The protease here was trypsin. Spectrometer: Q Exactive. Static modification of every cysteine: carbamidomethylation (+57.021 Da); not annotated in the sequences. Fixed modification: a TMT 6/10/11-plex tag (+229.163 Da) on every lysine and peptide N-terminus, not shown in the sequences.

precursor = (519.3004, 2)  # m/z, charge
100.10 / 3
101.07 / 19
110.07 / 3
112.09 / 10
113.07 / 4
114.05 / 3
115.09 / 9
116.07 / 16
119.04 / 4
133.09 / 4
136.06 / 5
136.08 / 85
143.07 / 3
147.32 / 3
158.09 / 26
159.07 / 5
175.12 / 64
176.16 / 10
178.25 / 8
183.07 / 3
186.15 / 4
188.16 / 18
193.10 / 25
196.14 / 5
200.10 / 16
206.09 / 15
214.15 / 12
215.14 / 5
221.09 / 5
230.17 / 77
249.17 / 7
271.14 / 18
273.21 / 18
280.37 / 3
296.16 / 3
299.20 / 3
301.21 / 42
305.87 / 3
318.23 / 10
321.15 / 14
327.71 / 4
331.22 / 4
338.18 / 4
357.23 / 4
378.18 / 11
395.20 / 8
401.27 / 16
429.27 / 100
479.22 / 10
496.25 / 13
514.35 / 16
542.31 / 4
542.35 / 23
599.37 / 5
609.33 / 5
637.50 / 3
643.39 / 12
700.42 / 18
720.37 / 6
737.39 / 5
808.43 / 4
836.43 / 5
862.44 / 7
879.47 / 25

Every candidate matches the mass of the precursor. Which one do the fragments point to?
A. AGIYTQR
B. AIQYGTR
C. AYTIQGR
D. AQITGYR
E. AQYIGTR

D.

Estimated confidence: 99%
Peak labels: Imm-Q (101.07); Imm-R-17 (112.09); Imm-Y (136.08); y1-17 (158.09); y1 (175.12); internal-GY-28 (193.10); internal-IT (215.14); internal-GY (221.09); intact tag (230.17); a1 (273.21); b1 (301.21); y2-17 (321.15); y2 (338.18); y3-17 (378.18); y3 (395.20); a2 (401.27); b2 (429.27); y4-17 (479.22); y4 (496.25); a3 (514.35); b3 (542.35); y5 (609.33); b4 (643.39); b5 (700.42); y6-17 (720.37); y6 (737.39)